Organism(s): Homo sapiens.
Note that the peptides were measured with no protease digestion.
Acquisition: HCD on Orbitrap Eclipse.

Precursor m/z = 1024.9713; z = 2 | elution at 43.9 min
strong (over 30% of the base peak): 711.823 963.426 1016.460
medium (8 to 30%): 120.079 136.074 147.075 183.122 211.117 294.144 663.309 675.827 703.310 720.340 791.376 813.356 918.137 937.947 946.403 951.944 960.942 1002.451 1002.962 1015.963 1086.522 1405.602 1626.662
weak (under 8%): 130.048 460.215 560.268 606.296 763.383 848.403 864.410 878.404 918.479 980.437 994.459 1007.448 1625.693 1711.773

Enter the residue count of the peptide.
The peptide has 18 residues.

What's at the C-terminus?
Glutamine, symbol Q.

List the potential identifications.
RATNYNAGDRSTDYGIFQ
Estimated probability: 0.99

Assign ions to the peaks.
120.08 F immonium
130.05 y1-NH3
136.07 Y immonium
147.08 y1
211.12 b2-NH3
294.14 y2
460.22 int. DRST
560.27 b10(2+)
606.30 b5
703.31 b6-NH3
711.82 b13(2+)
720.34 b6
763.38 a7
791.38 b7
813.36 b15-NH3(2+)
848.40 b8
878.40 b16(2+)
946.40 b9-NH3
951.94 b17(2+)
963.43 b9
1015.96 p-H2O(2+)
1016.46 p-NH3(2+)
1086.52 y9
1405.60 b13-NH3
1625.69 b15-NH3

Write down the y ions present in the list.
y1, y2 and y9.